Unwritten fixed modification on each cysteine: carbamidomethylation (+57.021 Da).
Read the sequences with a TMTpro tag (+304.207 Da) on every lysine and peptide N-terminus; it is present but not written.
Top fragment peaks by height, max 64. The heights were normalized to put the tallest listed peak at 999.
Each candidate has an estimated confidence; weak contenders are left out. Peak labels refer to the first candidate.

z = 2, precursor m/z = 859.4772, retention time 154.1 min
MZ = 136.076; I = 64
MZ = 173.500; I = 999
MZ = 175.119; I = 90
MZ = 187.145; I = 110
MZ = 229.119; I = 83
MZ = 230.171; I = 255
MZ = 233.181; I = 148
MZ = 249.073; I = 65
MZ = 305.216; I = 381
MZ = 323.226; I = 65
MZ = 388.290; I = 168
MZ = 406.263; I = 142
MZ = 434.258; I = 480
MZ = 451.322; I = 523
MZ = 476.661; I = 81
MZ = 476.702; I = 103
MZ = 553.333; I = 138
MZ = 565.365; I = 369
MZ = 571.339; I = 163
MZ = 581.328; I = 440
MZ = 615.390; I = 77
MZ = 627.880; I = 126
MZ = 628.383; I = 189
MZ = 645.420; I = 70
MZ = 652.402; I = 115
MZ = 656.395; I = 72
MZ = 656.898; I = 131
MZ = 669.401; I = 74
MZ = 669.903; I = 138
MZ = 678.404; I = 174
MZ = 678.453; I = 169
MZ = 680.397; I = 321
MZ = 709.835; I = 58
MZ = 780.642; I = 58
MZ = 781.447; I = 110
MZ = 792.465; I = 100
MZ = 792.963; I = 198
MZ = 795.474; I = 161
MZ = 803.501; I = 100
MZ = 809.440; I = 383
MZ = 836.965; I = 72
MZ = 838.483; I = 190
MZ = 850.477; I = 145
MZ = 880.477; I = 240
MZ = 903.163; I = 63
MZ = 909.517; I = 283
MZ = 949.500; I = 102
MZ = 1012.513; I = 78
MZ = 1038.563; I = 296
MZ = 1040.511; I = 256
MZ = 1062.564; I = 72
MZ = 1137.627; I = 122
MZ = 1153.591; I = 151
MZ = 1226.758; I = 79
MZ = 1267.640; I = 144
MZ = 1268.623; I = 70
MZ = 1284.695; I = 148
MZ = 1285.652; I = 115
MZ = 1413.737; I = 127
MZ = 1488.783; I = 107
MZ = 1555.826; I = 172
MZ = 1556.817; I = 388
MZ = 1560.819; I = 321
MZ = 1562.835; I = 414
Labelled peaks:
y1 +K 451.322
y2 +N 565.365
y3 +L 678.453
y4 +C 838.483
y5 +A 909.517
y6 +E 1038.563
y7 +V 1137.627
y8 +F 1284.695
b1 +E 434.258
b2 +F 581.328
b3 +V 680.397
b4 +E 809.440
b5 +A 880.477
b6 +C 1040.511
b7 +L 1153.591
b8 +N 1267.640
a1 406.263
a2 553.333
a3 652.402
a4 781.447
a6 1012.513
parent-H2O 2+ 850.477
int. VE 229.119
intact tag 305.216
Top candidate: EFVEACLNK, near certain, 99%
Mods: only the fixed ones
Formula: C64[13C]14H126N14[15N]4O22S
Monoisotopic mass: 1716.9366 Da
Precursor mass error: +1.9 ppm
Intensity explained: 48%
Neutral mass: 1716.940 Da
Order not shown by the fragments: none

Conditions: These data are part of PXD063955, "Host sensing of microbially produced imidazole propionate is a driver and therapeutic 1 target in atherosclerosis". The sample analysed here came from Mus musculus. The protease here was trypsin. Precursors were fragmented using HCD; instrument: Orbitrap Fusion.